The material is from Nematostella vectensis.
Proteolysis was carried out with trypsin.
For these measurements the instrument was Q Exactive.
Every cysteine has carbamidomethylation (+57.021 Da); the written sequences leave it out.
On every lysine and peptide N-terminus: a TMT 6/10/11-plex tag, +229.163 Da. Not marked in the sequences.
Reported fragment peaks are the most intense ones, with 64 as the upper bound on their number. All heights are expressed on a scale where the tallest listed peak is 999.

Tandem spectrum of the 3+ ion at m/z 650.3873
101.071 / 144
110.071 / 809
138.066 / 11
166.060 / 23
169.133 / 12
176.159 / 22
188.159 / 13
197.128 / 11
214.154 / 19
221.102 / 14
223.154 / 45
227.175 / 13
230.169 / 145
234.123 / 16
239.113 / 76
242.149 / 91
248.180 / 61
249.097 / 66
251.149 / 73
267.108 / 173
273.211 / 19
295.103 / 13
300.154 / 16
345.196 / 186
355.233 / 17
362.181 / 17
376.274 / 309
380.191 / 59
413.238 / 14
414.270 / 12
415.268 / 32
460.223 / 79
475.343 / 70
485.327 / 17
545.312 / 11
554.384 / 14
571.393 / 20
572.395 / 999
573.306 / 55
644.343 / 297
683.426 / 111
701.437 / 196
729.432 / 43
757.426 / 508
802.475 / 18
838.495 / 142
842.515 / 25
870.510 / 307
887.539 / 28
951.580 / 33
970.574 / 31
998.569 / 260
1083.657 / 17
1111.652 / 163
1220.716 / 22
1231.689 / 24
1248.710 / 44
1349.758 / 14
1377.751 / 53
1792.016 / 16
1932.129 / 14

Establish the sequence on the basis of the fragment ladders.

From precursor m/z 650.3873 and charge 3+, the neutral mass comes to 1948.140 Da.

For the y series, read from the C-terminus and start from water plus a proton (19.018):
y1 376.274: +357.256 = K(+229.16)
y2 475.343: +99.069 = V
y3 572.395: +97.052 = P
y4 701.437: +129.042 = E
y5 838.495: +137.058 = H
y6 951.580: +113.085 = L/I
Gap between the last y ion and the whole peptide (MH+): 997.57 = an open gap

b ladder, starting at 1.007 for a proton, read from the N-terminus:
b1 345.196: +344.189 = perhaps D, after taking off the terminal +229.16
b2 460.223: +115.027 = D
b3 573.306: +113.083 = L/I
b4 644.343: +71.037 = A
b5 757.426: +113.083 = L/I
b6 870.510: +113.084 = L/I
b7 998.569: +128.059 = Q
b8 1111.652: +113.083 = L/I
b9 1248.710: +137.058 = H
b10 1377.751: +129.041 = E
Gap between the last b ion and the whole peptide (MH+, less water): 553.39 = an open gap

These steps get as far as (344.189 Da)DLALLQLHEPVK, leaving the gaps open. Read L as L or I.

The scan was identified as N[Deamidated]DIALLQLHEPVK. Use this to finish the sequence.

[TMT6plex]-N[Deamidated] accounts for the 344.189 gap (calc. 344.190).
Its calculated mass is 1948.140 Da, and the precursor gives 1948.140.

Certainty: 99%
Marked peaks: y1 376.274; y2 475.343; y3 572.395; y4 701.437; y5 838.495; y6 951.580; b1 345.196; b2 460.223; b3 573.306; b4 644.343; b5 757.426; b6 870.510; b7 998.569; b8 1111.652; b9 1248.710; b10 1377.751; y3-H2O 554.384; y4-H2O 683.426; b9-NH3 1231.689; a3 545.312; a5 729.432; a6 842.515; a7 970.574; a8 1083.657; a9 1220.716; a10 1349.758; int(PV-CO) 169.133; int(PV) 197.128; int(LQ-CO) 214.154; int(LH-CO) 223.154; int(LL) 227.175; int(HE-CO) 239.113; int(LQ) 242.149; int(HE-H2O) 249.097; int(LH) 251.149; int(HE) 267.108; int(DIA) 300.154; int(LLQ) 355.233; int(LHE-H2O) 362.181; int(LHE) 380.191; int(DIAL) 413.238; immonium Q 101.071; immonium H 110.071; intact tag 230.169